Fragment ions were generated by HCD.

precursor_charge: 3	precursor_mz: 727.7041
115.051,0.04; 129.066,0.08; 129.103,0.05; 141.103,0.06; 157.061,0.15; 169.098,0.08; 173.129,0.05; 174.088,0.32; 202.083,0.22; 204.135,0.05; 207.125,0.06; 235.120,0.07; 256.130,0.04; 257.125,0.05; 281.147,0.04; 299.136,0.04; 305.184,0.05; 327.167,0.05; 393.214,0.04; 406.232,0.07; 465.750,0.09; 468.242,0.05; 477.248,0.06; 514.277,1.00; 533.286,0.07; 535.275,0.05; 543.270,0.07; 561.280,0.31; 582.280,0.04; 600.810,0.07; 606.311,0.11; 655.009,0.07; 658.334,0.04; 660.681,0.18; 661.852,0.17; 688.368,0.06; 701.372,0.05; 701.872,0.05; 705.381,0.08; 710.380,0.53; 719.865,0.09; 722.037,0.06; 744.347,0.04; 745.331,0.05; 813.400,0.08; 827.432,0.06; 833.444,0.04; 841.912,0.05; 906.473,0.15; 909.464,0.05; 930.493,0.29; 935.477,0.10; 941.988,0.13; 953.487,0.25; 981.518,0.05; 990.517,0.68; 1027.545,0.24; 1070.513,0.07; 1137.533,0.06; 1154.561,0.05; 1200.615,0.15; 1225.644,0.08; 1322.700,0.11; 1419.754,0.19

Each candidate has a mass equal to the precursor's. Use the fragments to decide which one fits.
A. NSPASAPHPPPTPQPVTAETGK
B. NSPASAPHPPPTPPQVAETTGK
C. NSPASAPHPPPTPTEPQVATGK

NSPASAPHPPPTPPQVAETTGK (B).

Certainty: firm
Fragment matches:
| m/z | ion |
|---|---|
| 129.103 | y1-H2O |
| 141.103 | int PA-CO |
| 169.098 | int PA |
| 174.088 | a2 |
| 202.083 | b2 |
| 204.135 | y2 |
| 207.125 | int PH-CO |
| 235.120 | int PH |
| 256.130 | int SPA |
| 299.136 | b3 |
| 305.184 | y3 |
| 327.167 | int PASA |
| 393.214 | int PPPT |
| 406.232 | y4 |
| 465.750 | y9 2+ |
| 514.277 | y10 2+ |
| 535.275 | y5 |
| 561.280 | int PASAPH |
| 606.311 | y6 |
| 660.681 | y20 3+ |
| 661.852 | y13 2+ |
| 701.372 | y14-H2O 2+ |
| 701.872 | y14-NH3 2+ |
| 705.381 | y7 |
| 710.380 | y14 2+ |
| 722.037 | prec-NH3 3+ |
| 744.347 | b8-H2O |
| 745.331 | b8-NH3 |
| 827.432 | y16 2+ |
| 833.444 | y8 |
| 906.473 | y18 2+ |
| 930.493 | y9 |
| 941.988 | y19 2+ |
| 981.518 | y20-H2O 2+ |
| 990.517 | y20 2+ |
| 1027.545 | y10 |
| 1137.533 | b12-NH3 |
| 1154.561 | b12 |
| 1225.644 | y12 |
| 1322.700 | y13 |
| 1419.754 | y14 |